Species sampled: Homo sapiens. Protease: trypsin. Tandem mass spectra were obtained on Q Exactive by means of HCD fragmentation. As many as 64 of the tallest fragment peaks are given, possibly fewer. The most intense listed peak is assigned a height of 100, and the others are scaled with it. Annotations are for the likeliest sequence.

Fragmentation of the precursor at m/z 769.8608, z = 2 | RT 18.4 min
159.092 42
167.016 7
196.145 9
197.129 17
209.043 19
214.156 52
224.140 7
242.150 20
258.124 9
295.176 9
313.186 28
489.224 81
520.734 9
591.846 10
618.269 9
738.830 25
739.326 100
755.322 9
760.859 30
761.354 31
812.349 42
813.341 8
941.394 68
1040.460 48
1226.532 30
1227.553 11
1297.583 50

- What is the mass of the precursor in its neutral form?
  1537.707 Da; that is (m/z − 1.00728) times 2.

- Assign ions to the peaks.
  159.092 is Imm-W | 214.156 is a2 | 224.140 is b2-H2O | 242.150 is b2 | 258.124 is internal AW | 295.176 is b3-H2O | 313.186 is b3 | 489.224 is y4 | 520.734 is y9^2 | 618.269 is y5 | 755.322 is y6 | 760.859 is p-H2O^2 | 761.354 is p-NH3^2 | 812.349 is y7 | 941.394 is y8 | 1040.460 is y9 | 1226.532 is y10 | 1297.583 is y11

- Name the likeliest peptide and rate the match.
  QIAWVEGHEPGC(cam)R (firm)

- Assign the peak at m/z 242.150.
  The signal at m/z 242.150 corresponds to b2, namely the first 2 residues (QI), charge 1+.

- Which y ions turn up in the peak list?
  y4, y5, y6, y7, y8, y9, y10 and y11.

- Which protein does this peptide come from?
  Prolyl hydroxylase EGLN2 (EGLN2, Q96KS0), residues 239 to 251.

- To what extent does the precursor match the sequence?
  The error is -1.7 ppm relative to the theoretical m/z of 769.8621.